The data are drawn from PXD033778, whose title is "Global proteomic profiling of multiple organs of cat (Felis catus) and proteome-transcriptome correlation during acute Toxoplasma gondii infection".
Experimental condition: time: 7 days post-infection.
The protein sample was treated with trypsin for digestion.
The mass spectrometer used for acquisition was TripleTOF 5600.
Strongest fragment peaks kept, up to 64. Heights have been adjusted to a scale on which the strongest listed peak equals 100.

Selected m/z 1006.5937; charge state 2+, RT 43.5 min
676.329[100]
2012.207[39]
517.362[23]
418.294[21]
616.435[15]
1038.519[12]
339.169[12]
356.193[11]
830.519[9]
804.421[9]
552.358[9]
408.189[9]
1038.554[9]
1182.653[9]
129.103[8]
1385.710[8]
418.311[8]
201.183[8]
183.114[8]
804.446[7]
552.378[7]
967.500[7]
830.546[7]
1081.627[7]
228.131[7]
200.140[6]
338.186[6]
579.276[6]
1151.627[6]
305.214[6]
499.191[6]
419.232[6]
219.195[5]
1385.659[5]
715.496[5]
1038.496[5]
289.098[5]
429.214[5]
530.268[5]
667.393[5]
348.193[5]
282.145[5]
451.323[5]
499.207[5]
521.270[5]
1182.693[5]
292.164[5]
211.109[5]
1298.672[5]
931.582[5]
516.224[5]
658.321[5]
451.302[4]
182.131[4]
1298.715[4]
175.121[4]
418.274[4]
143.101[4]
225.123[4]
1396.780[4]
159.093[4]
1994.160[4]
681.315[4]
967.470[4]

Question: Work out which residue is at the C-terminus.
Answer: Lysine, written K.

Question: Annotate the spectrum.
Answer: y(1) +K[iTRAQ8plex] at 451.323, y(2) +T at 552.358, y(3) +D at 667.393, y(7) at 1081.627, y(8) +T at 1182.653, y(10) +VD at 1396.780, b(1) +[iTRAQ8plex]-L at 418.294, b(2) +V at 517.362, b(3) +V at 616.435, b(4) +V at 715.496, b(5) +D at 830.519, b(6) +T at 931.582, intact tag at 305.214

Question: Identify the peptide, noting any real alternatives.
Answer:
1. [iTRAQ8plex]-LVVVDTPGLFDTK[iTRAQ8plex] [confident, 99%]